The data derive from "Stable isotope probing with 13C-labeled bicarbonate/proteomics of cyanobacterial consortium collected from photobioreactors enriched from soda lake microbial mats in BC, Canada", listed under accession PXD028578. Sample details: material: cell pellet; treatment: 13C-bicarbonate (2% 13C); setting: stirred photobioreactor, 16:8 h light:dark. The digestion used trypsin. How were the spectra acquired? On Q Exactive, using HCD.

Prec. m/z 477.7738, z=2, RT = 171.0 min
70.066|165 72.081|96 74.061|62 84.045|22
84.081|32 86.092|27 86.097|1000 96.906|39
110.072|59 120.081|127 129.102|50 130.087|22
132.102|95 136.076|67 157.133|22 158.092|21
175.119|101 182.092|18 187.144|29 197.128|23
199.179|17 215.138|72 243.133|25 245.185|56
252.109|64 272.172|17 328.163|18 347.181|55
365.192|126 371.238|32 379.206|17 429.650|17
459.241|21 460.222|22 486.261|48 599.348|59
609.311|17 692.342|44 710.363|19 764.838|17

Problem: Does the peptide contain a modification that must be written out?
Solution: Nope.

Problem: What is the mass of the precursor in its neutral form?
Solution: 953.533 Da, obtained as 2 × (m/z − 1.00728).

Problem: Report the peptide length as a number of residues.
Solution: It has 8 residues.

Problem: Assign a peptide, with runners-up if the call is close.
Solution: HNLPFTLL
ID confidence: strong, 95%

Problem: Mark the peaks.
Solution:
immonium L/I: 86.10
immonium P: 70.07
immonium F: 120.08
b3: 365.19
y1: 132.10
internal TL: 215.14
b2: 252.11
immonium T: 74.06
immonium H: 110.07
y2: 245.19
b3-H2O: 347.18
b6-H2O: 692.34
internal TL-CO: 187.14
internal TL-H2O: 197.13
b6: 710.36
b5: 609.31